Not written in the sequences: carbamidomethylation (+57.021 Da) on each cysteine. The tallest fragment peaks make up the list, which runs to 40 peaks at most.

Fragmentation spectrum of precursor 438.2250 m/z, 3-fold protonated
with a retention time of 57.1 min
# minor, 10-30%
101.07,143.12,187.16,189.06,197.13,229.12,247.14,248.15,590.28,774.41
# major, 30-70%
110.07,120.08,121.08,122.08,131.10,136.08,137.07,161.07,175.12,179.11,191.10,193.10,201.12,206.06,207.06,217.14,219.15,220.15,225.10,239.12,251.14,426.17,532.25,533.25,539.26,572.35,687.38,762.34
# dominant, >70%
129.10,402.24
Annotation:
y1 +R: 175.12
y3 +QV: 402.24
y5 +GI: 572.35
y6 +D: 687.38
y7 +S: 774.41
b2 +SH: 225.10
b4 +SN: 426.17
b5 +I: 539.26
Imm-Q: 101.07
Imm-H: 110.07
Hits:
1) SHSNISDGIQVR: high, 99%
Bond coverage: 7 of 11
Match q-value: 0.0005
Measured neutral mass: 1311.653 Da

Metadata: The specimen is from Physcomitrium patens. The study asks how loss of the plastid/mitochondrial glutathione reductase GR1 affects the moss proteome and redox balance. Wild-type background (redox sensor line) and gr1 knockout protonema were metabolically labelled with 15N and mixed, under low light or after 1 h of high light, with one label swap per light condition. Conditions of this sample: material: protonema; treatment: high light; time: 1 h; mixed genotypes: wild type background (plastid roGFP2 sensor line) and gr1 knockout. Protease used: trypsin. Fragmentation was carried out by HCD, with Q Exactive as the instrument.